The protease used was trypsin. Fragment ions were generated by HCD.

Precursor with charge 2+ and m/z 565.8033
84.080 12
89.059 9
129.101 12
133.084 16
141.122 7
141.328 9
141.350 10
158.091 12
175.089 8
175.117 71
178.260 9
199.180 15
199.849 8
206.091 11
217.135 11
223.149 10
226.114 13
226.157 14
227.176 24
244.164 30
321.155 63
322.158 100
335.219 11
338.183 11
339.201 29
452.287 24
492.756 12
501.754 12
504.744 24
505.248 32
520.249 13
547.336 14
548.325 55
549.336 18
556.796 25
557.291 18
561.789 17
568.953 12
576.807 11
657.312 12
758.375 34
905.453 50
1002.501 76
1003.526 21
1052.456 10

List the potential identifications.
KPFTFTSFR (0.95)

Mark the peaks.
175.117 y1, 758.375 y6, 905.453 y7, 1002.501 y8, 501.754 y8^2+, 226.157 b2, 158.091 y1-NH3, 492.756 y8-H2O^2+, 556.796 parent-H2O^2+, 557.291 parent-NH3^2+, 84.080 Imm-K-NH3

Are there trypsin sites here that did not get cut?
Zero missed sites.

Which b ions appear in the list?
b2.

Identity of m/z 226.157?
m/z 226.157: b2, the first 2 residues (KP), charge 1+.